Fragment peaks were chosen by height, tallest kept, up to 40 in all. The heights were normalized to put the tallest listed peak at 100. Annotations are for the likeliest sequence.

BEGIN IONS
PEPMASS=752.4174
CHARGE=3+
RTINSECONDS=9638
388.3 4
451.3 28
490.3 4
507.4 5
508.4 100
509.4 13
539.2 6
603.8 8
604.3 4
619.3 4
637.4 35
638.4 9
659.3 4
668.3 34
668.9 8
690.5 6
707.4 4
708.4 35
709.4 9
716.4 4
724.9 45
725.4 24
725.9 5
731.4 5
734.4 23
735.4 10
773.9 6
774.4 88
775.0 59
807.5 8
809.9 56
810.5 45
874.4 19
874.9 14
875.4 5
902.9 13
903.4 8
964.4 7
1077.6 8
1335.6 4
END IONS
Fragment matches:
508.4  y2
774.4  b11²⁺
775.0  y12²⁺
809.9  b12²⁺
724.9  b10²⁺
637.4  y3
708.4  y4
668.3  b9²⁺
451.3  y1
874.4  b13²⁺
902.9  b14²⁺
509.4  y2 M+1
709.4  y4 M+1
638.4  y3 M+1
603.8  b8²⁺
1077.6  b7
807.5  y5
964.4  b6
690.5  y4-H2O
539.2  b7²⁺
707.4  b3
659.3  b9-H2O²⁺
1335.6  b9
490.3  y2-H2O
619.3  y3-H2O
First choice: (+304.21)-SEWGSLLEELVAEGK(+304.21), probability 99%
PTMs: a TMTpro tag on the N-terminus and a TMTpro tag on K15
Error: -1.7 ppm
Bonds covered: 10 of 14
From protein: ATP-dependent 6-phosphofructokinase, liver type (PFKL, P17858)
Protein positions: 130-144
Precursor neutral mass: 2254.230 Da

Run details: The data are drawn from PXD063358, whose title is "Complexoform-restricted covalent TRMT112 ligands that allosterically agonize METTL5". Sample from Homo sapiens. Sample details: strain: Ramos; material: cells; extract: streptavidin enrichment of probe-labelled proteins (protein-directed ABPP); method: TMT multiplex, MS3, Orbitrap; multiplexed conditions: DMSO or competitors FWG-1A, FWG-1B, FWG-2A, FWG-2B (50 µM, 3 h) followed by alkyne probes FWG-3A, FWG-3B, FWG-4A, FWG-4B (10 µM, 1 h); fraction: 07. Protease used: trypsin. Fragmentation was carried out by CID. Fragments were measured at unit resolution, so match them within 0.5 m/z.